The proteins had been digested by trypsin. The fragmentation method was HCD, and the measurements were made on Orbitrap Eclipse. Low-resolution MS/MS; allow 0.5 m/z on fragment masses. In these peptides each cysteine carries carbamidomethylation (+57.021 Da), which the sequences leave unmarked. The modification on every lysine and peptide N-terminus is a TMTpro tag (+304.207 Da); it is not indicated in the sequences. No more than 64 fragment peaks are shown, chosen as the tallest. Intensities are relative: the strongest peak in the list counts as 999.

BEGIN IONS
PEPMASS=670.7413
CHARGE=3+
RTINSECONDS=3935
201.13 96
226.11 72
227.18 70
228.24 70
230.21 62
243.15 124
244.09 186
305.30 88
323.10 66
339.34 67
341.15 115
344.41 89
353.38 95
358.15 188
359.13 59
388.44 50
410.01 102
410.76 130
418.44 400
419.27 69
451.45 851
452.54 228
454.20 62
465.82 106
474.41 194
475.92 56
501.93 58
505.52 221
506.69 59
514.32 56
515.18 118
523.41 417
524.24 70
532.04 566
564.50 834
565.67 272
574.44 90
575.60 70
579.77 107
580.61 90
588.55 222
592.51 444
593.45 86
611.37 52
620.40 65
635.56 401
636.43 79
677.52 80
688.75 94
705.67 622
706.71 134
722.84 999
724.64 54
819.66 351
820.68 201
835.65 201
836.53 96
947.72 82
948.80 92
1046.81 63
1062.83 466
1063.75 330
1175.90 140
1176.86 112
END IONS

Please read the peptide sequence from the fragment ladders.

The neutral mass calculated from the precursor m/z 670.7413 and charge 3+ is 2009.202 Da.

In the y series, reading runs from the C-terminus and begins at water plus a proton (19.018):
y1 451.45: +432.43 = K(+304.21)
y2 564.50: +113.05 = L/I
y3 635.56: +71.06 = A
y5 835.65: +200.09 = a gap (could be A + E, or L/I + S, or T + V, in either order)
y6 948.80: +113.15 = L/I
The gap from the last y ion to the whole peptide (MH+) is 1061.41, which corresponds to a gap, not read here

From a start of one proton (1.007), the b ions read from the N-terminal end:
b1 418.44: +417.43 = L/I with the terminal +304.21
b2 505.52: +87.08 = S
b3 592.51: +86.99 = S
b4 705.67: +113.16 = L/I
b5 819.66: +113.99 = N
b6 947.72: +128.06 = Q
b7 1062.83: +115.11 = D
b8 1175.90: +113.07 = L/I

These steps get as far as LSSLNQDL(200.09 Da)ALK, leaving the gaps open. Leu and Ile weigh the same, so both are written L.

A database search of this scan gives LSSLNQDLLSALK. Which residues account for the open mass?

Gap 200.09 -> LS (200.116)
Peptide mass: 2009.202 Da (calculated).

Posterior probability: 99%
Marked peaks:
ion	m/z
b1	418.44
b1+i	419.27
y1	451.45
y1+i	452.54
b6^2	474.41
b2	505.52
b2+i	506.69
b7^2	532.04
y2	564.50
y2+i	565.67
b3-H2O	574.44
b8^2	588.55
b3	592.51
b3+i	593.45
y3	635.56
y3+i	636.43
b10^2	688.75
b4	705.67
b4+i	706.71
b5	819.66
b5+i	820.68
y5	835.65
y5+i	836.53
b6	947.72
y6	948.80
y7-NH3	1046.81
b7	1062.83
b8	1175.90
b8+i	1176.86